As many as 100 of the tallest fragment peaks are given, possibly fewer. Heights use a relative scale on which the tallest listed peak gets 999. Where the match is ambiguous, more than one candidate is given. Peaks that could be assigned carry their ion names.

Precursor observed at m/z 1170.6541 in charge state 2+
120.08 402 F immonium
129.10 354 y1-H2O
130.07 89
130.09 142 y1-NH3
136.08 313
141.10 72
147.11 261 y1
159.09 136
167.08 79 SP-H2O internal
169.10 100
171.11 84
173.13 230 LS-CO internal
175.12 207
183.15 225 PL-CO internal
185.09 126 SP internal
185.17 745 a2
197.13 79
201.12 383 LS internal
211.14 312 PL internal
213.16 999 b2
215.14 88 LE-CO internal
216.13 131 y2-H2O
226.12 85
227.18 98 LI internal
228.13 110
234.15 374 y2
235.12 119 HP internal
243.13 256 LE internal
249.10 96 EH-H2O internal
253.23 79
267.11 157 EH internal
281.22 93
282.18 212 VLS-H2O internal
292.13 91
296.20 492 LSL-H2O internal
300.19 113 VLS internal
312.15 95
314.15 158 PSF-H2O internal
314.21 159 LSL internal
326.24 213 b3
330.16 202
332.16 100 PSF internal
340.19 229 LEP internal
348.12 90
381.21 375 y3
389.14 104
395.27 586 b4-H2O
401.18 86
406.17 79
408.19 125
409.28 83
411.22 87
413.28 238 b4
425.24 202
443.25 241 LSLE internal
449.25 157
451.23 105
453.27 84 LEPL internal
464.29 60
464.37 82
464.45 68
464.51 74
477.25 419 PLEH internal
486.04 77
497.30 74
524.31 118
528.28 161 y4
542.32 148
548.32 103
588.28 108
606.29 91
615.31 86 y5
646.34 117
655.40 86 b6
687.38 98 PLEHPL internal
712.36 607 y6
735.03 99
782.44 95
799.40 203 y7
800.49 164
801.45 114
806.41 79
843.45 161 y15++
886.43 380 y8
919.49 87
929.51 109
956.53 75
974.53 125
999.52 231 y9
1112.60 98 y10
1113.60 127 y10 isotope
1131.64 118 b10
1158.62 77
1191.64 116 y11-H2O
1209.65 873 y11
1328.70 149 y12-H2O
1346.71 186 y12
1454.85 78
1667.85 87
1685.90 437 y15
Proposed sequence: LVLSLEPLEHPLISSPSFFSK
Match probability: 95%
Modified residues: none; Chemical formula: C111H174N24O31; Bonds covered: 16 of 20; From protein: Telomere-associated protein RIF1 (RIF1, Q5UIP0); Location: 453-473; Protein's organism: Homo sapiens; Neutral mass: 2339.294 Da

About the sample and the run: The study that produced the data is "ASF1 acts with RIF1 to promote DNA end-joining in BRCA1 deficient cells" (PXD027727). This one is from Homo sapiens. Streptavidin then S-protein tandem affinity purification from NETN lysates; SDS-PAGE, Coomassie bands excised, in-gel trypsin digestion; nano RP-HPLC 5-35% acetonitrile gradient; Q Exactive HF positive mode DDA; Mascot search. Conditions of this sample: strain: HEK293T; material: cells; genotype: overexpression of SFB-tagged ASF1A; treatment: bait: SFB-ASF1A; extract: tandem affinity purification. Protein digestion was performed with trypsin. Recorded with HCD fragmentation (instrument: Q Exactive HF).